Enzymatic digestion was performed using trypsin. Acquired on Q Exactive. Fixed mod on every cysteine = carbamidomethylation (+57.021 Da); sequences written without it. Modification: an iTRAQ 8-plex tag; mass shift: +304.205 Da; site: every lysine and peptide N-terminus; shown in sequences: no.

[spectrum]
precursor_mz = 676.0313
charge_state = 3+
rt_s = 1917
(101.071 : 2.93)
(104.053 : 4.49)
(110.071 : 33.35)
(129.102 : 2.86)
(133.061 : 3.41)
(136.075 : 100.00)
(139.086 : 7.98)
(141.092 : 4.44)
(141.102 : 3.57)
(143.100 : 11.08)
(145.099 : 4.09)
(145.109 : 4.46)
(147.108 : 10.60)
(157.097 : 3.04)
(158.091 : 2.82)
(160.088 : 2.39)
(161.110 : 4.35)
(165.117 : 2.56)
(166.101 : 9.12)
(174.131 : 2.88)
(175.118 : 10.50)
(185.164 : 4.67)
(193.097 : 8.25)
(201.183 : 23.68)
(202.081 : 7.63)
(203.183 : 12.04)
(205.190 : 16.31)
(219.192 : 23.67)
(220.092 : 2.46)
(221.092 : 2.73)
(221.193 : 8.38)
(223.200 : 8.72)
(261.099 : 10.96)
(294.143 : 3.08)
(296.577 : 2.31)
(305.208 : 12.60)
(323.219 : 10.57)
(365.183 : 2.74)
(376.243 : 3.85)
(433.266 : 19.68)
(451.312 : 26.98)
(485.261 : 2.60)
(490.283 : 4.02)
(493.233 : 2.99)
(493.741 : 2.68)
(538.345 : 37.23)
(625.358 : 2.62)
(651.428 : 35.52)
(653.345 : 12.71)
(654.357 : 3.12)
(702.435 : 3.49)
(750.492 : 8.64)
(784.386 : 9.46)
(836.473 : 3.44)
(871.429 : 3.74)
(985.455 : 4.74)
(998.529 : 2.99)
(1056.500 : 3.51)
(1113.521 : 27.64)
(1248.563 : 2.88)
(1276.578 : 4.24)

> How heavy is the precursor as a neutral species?
It is 2025.072 Da, since (m/z − 1.00728) × 3 gives that value.

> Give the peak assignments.
101.071 immonium Q; 104.053 immonium M; 136.075 immonium Y; 193.097 int(GY-CO); 202.081 int(SGG); 221.092 int(GY); 305.208 cleaved tag; 433.266 b1; 451.312 y1; 490.283 b2; 538.345 y2; 625.358 a3; 651.428 y3; 653.345 b3; 750.492 y4; 784.386 b4; 871.429 b5; 985.455 b7; 1056.500 b8; 1113.521 b9; 1276.578 b10

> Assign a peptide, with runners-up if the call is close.
  QGYMSGGAGYVLSK, probability 99%

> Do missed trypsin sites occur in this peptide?
Missed sites: 0.